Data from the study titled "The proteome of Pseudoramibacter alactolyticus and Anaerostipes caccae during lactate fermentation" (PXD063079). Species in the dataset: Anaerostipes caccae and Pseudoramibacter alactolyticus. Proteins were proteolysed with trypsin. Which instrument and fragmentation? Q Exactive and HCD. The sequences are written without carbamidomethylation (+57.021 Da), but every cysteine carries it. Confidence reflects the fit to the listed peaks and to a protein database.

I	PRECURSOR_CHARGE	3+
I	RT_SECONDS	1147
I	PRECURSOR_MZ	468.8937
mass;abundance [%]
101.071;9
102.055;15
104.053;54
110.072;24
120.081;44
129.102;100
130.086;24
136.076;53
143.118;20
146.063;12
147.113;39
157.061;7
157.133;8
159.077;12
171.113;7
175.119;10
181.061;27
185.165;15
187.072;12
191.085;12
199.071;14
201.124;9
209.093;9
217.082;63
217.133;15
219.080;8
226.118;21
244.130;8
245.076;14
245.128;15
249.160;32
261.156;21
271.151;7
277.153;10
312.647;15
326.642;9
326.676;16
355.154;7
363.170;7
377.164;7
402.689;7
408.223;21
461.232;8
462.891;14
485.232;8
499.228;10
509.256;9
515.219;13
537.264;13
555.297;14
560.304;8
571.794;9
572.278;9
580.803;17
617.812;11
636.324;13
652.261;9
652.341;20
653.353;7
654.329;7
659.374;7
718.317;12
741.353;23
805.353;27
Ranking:
1. DEGGRHTPFFNK, very strong
Modified residues: none; Precursor mass error: +0.8 ppm; Share of listed intensity explained: 47%; Organism: Anaerostipes caccae; Measured neutral mass: 1403.659 Da; Order taken from the database: D1-E2, G3-R5
Peak identities:
- 102.06: immonium E
- 110.07: immonium H
- 120.08: immonium F
- 129.10: y1-H2O
- 130.09: y1-NH3
- 147.11: y1
- 217.08: a2
- 244.13: y2-NH3
- 245.08: b2
- 261.16: y2
- 271.15: int. GGR
- 326.64: b6++
- 326.68: y5++
- 377.16: b7++
- 408.22: y3
- 462.89: parent-H2O+++
- 499.23: b9++
- 515.22: b5
- 555.30: y4
- 571.79: y10-H2O++
- 580.80: y10++
- 636.32: y11-H2O++
- 652.34: y5